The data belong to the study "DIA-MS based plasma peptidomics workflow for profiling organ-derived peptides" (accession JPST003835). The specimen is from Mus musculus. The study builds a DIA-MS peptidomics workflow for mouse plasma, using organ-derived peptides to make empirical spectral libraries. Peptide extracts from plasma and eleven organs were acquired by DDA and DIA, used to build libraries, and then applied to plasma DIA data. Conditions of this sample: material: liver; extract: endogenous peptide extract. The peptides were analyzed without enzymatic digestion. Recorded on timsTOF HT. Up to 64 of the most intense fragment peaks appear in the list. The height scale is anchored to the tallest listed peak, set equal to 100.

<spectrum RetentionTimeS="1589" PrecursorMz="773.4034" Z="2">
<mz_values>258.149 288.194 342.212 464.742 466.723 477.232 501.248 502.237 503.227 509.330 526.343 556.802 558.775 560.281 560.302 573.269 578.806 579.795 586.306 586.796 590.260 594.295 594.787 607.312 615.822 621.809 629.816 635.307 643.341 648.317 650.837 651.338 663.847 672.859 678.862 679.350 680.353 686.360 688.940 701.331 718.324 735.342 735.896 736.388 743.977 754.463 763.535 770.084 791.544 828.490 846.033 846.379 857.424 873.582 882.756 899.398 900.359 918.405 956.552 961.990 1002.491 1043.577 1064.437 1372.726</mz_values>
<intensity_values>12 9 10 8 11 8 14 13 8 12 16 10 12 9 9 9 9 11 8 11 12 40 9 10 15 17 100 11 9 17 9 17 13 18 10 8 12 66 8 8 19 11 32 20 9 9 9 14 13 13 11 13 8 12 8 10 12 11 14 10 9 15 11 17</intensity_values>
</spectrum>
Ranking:
1) SGLGGMSGAQAKAAAIVG [firm]
Calculated monoisotopic mass: 1544.7981 Da
Error: -3.8 ppm
Bond coverage: 10 of 17
Source protein: Urocanate hydratase (Uroc1, Q8VC12)
Protein positions: 247-264
Species: Mus musculus
Observed mass: 1544.792 Da
Residues whose order the peaks leave open: S1-L3, G4-M6, G8-A9, A11-A13
Explained peaks:
- b15++, 629.816
- b16++, 686.360
- b14++, 594.295
- b17++, 735.896
- b9, 718.324
- y12, 1043.577
- y11, 956.552
- y9, 828.490
- b10, 846.379
- b3, 258.149
- b13++, 558.775
- b7, 590.260
- b11-H2O, 899.398
- int. AKAA, 342.212
- y14-H2O++, 607.312
- y13-H2O++, 578.806
- y3, 288.194
- b6, 503.227